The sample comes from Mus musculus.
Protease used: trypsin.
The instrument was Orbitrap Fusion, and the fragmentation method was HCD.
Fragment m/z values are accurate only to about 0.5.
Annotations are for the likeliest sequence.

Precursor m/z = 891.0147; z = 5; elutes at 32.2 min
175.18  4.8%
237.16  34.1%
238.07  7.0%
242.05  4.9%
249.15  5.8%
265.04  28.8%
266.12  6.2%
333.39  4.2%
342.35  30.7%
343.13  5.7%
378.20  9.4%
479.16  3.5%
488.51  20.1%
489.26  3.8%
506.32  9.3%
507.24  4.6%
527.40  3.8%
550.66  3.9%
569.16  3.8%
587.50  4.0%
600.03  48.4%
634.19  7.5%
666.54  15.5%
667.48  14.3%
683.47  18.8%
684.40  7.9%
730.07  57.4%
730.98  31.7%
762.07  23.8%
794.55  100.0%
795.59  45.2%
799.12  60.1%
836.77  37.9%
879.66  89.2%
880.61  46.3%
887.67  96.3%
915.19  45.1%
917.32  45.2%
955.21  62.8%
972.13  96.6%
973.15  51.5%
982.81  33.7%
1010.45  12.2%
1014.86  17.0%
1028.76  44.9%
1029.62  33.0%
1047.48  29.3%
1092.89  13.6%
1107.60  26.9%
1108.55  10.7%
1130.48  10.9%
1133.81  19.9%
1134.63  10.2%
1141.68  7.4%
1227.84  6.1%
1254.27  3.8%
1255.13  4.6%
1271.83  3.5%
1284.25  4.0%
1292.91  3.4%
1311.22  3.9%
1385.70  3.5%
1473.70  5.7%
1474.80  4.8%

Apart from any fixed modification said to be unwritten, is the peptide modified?
The answer is no.

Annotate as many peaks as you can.
175.18 is y1 +R, 683.47 is y6, 342.35 is y6²⁺, 527.40 is y9²⁺ +IQE, 1141.68 is y32³⁺, 265.04 is b2 +TY, 378.20 is b3 +L, 506.32 is b4 +Q, 634.19 is b5 +Q, 1130.48 is b9, 762.07 is b13²⁺, 799.12 is b20³⁺, 1254.27 is b21²⁺ +L, 836.77 is b21³⁺, 1311.22 is b22²⁺ +N, 917.32 is b24³⁺ +AG, 666.54 is y6-NH3, 237.16 is a2, 955.21 is b16²⁺ or b25³⁺, 1133.81 is b19²⁺ or b31³⁺, 887.67 is prec-H2O⁵⁺, 684.40 is y6+i

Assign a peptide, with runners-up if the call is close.
TYLQQHEETPASHEKEGYHQLNAGIEGCCSGIQEPPRASR
Chance of being right: 99%
Could also be: none

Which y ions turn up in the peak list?
y1, y6, y9 and y32.

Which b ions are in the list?
b2, b3, b4, b5, b9, b13, b20, b21, b22 and b24.

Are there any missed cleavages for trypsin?
The missed-cleavage count is 2, with no cut after K15 and R37.